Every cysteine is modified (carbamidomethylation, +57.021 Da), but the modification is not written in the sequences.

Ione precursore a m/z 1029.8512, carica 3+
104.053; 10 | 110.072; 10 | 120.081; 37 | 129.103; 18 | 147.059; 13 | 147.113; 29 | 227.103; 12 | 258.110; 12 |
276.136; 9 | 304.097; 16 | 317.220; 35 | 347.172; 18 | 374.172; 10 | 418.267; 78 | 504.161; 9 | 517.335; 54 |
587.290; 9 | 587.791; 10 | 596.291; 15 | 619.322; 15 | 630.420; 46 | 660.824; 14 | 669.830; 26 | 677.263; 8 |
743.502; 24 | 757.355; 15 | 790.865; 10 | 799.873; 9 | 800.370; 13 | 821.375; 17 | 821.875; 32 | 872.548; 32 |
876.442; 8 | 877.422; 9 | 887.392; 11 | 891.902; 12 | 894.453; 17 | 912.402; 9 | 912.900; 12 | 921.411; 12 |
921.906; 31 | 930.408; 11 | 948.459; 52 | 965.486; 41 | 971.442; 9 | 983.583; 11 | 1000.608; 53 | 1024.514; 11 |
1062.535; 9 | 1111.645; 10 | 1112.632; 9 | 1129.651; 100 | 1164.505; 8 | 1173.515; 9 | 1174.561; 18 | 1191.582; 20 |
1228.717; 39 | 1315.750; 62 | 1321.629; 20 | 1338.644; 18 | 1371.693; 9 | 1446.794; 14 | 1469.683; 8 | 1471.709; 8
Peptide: [Carbamyl]-QFAPIHAEAPEFMEMSVEQEILVTGIK [0.90]
Mods: carbamylation on the N-terminus | Chemical formula: C138H215N33O43S2 | Monoisotopic mass: 3086.5093 Da | Explained intensity: 60% | Protein match: ATP synthase F(1) complex subunit beta, mitochondrial (ATP5F1B, P06576) | Organism: Homo sapiens | Measured neutral mass: 3086.532 Da
Ion assignments:
- 147.113: y1 +K
- 317.220: y3 +GI
- 418.267: y4 +T
- 517.335: y5 +V
- 630.420: y6 +L
- 743.502: y7 +I
- 872.548: y8 +E
- 1000.608: y9 +Q
- 1129.651: y10 +E
- 1228.717: y11 +V
- 1315.750: y12 +S
- 1446.794: y13 +M
- 821.375: b14^2+
- 930.408: b16^2+ +MS
- 129.103: y1-18
- 983.583: y9-17
- 1111.645: y10-18
- 1112.632: y10-17
- 921.411: b16-18^2+
- 1164.505: b20-17^2+
- 227.103: internal PE
- 258.110: internal EQ
- 374.172: internal PEF
- 619.322: internal PIHAEA
- 104.053: immonium M
- 110.072: immonium H
- 120.081: immonium F
- 821.875: b14^2+ M+1

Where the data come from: Sample source (organism): Homo sapiens. Conditions of this sample: clinical group: histologically normal; time: adult; material: heart; extract: SDS-PAGE gel protein fractionation; method: gel fractionation, LTQ Orbitrap Velos; fraction: 09. The protease here was trypsin. Fragmentation: HCD.